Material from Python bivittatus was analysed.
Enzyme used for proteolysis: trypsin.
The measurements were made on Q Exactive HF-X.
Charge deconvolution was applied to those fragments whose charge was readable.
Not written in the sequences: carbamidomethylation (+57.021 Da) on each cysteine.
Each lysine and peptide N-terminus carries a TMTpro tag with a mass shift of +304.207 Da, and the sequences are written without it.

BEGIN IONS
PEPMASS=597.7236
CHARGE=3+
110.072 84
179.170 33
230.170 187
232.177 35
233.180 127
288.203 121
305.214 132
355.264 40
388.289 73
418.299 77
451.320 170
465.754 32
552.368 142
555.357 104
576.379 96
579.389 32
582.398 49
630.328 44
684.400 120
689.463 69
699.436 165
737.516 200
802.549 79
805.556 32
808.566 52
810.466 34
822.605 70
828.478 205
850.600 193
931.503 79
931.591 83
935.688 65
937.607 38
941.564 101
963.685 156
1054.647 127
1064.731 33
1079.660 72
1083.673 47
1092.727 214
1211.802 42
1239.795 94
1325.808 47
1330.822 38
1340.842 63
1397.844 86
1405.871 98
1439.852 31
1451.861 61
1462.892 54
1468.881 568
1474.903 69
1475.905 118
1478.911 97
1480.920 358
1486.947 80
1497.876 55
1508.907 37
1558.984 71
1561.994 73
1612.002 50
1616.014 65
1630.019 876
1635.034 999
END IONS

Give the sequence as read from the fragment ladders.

With a charge of 3+, the precursor at m/z 597.7236 amounts to 1790.149 Da as a neutral molecule.

y series read C-terminus first; origin at water plus a proton (19.018):
y1 451.320: +432.302 = K(+304.21)
y2 552.368: +101.048 = T
y3 699.436: +147.068 = F
y4 828.478: +129.042 = E
y5 941.564: +113.086 = L/I
y6 1054.647: +113.083 = L/I
Last y ion to MH+: 736.51 = K(+304.21) with the terminal +304.21

From the N-terminus, the b series, with one proton (1.007) as its origin:
b1 737.516: +736.509 = K(+304.21) with the terminal +304.21
b2 850.600: +113.084 = L/I
b3 963.685: +113.085 = L/I
b4 1092.727: +129.042 = E
b5 1239.795: +147.068 = F
b6 1340.842: +101.047 = T
Interval from the last b ion to the full peptide (MH+ less H2O): 432.30 = K(+304.21)

The spectrum matches KLIEFTK, whose calculated mass is 1790.149 Da. The masses do not tell L from I, so that choice is not read from the ladders.

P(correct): 99%
Marked peaks:
y_1+	451.32
y_2+	552.37
y_3+	699.44
y_4+	828.48
y_5+	941.56
y_6+	1054.65
b_1+	737.52
b_2+	850.60
b_3+	963.69
b_4+	1092.73
b_5+	1239.80
b_6+	1340.84
y_4-H2O+	810.47
a_2+	822.61
a_3+	935.69
a_4+	1064.73
a_5+	1211.80
cleaved tag	305.21